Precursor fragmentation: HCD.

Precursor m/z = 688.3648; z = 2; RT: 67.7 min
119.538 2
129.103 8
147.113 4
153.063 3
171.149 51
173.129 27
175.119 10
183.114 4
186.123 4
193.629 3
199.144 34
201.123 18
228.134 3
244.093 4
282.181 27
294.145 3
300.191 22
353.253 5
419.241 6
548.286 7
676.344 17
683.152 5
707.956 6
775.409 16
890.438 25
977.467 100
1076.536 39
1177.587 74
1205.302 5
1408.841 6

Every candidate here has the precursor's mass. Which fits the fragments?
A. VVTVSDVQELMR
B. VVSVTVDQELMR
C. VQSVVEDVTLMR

(A)
Count of matched b and y ions: 11 for A, 7 for B and 3 for C.

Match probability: 99%
Labelled peaks: y1 at 175.119, y3 at 419.241, y4 at 548.286, y5 at 676.344, y6 at 775.409, y7 at 890.438, y8 at 977.467, y9 at 1076.536, y10 at 1177.587, b2 at 199.144, b3 at 300.191, b3-H2O at 282.181, a2 at 171.149, int VT-CO at 173.129, int VT-H2O at 183.114, int VT at 201.123, int VQ at 228.134